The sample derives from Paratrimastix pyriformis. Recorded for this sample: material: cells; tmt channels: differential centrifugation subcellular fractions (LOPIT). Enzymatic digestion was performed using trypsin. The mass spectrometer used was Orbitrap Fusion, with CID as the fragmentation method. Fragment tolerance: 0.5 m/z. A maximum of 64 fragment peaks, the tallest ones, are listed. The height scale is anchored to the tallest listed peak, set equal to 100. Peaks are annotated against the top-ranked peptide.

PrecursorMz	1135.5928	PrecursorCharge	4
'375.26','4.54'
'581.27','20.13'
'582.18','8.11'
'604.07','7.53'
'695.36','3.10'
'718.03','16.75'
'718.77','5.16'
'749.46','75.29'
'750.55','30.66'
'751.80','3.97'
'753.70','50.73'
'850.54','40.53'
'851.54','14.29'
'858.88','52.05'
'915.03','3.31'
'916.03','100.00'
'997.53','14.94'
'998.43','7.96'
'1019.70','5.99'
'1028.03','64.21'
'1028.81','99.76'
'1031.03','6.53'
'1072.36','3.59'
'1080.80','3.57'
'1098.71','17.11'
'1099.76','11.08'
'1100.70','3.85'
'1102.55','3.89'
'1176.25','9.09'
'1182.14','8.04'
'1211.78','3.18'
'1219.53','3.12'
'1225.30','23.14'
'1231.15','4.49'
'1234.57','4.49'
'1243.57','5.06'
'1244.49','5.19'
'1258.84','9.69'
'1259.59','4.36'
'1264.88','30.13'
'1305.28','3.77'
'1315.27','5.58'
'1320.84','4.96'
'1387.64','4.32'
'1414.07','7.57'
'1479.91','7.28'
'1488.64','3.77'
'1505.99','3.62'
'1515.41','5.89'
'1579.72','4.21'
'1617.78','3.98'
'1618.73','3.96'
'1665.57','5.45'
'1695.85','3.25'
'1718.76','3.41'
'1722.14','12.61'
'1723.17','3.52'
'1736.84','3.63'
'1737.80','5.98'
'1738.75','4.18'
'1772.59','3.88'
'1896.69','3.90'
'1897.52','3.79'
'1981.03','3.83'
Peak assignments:
- 749.46: y7
- 1028.03: b17^2
- 858.88: b14^2
- 753.70: b12^2
- 850.54: y8
- 750.55: y7 13C
- 581.27: y5
- 1098.71: y10
- 718.03: b11^2
- 997.53: y9
- 851.54: y8 13C
- 1099.76: y10 13C
- 582.18: y5 13C
- 998.43: y9 13C
- 604.07: b9^2
- 375.26: y7^2
- 1695.85: y16-H2O
- 1211.78: y11
- 695.36: b4
Best hit: (tmt)-RVPLPEGLDLDAPINPQPPEDDFAMAQGDITFTPAPPVLR
Assignment confidence: 0.90
Modifications: a TMT 6/10/11-plex tag on the N-terminus | Chemical formula: C202[13C]4H321N50[15N]O62S | Precursor mass error: +1.4 ppm | Explained intensity: 49% | Bonds covered: 12 of 39 | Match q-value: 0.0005 | Protein's organism: Paratrimastix pyriformis | Order taken from the database: R1-L4, P5-D9, L10-D11, P13-I14, N15-Q17, P18-D29, P34-A35, P36-R40